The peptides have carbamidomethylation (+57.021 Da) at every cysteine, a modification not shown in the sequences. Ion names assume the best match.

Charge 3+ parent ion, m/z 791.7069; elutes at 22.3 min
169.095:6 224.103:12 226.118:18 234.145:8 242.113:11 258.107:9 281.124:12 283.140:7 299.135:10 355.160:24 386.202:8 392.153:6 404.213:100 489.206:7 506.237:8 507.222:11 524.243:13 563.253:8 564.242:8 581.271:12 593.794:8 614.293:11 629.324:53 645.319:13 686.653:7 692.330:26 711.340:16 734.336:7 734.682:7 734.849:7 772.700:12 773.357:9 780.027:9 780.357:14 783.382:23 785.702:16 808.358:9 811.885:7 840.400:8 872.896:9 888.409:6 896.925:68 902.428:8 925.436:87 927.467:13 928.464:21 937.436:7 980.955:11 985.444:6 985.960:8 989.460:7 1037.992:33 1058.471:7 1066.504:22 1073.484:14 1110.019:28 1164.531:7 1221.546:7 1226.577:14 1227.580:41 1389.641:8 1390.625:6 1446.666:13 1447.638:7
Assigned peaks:
y2 +SK: 234.145
y4 +P[Oxidation]G: 404.213
y7 +PGA: 629.324
y10 +SGE: 902.428
y12 +GN: 1073.484
y16 2+: 734.849
y17 2+ +P: 783.382
y18 2+ +G: 811.885
y19 2+ +G: 840.400
y20 2+ +P[Oxidation]: 896.925
y21 2+ +G: 925.436
y22 2+ +Q: 989.460
y23 2+ +P: 1037.992
y24 2+ +G: 1066.504
y24 3+: 711.340
y25 2+ +S: 1110.019
y26 3+ +P: 772.700
b3 +GPS: 242.113
b4 +G: 299.135
b6 +PQ: 524.243
b7 +G: 581.271
b10 +P[Oxidation]GG: 808.358
b20 2+: 872.896
b23 2+ +PGA: 985.444
y4-H2O: 386.202
y20-NH3 2+: 888.409
y22-NH3 2+: 980.955
b3-H2O: 224.103
b4-H2O: 281.124
b6-H2O: 506.237
b6-NH3: 507.222
b7-H2O: 563.253
b7-NH3: 564.242
a10: 780.357
prec-H2O 3+: 785.702
internal PQ: 226.118
internal P[Oxidation]GS: 258.107
internal GPQ: 283.140
internal EPGA: 355.160
Best match: GPSGPQGP[Oxidation]GGPP[Oxidation]GPKGNSGEPGAP[Oxidation]GSK
Estimated probability: 70%
Alternative assignments: another sequence or form (30%)
Measured neutral mass: 2372.099 Da

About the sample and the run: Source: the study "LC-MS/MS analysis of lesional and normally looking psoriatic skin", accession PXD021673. Biological source: Homo sapiens. Sample conditions: material: healthy skin; clinical group: healthy volunteer. Protease used: trypsin. MS2 spectra: HCD, acquired on Q Exactive.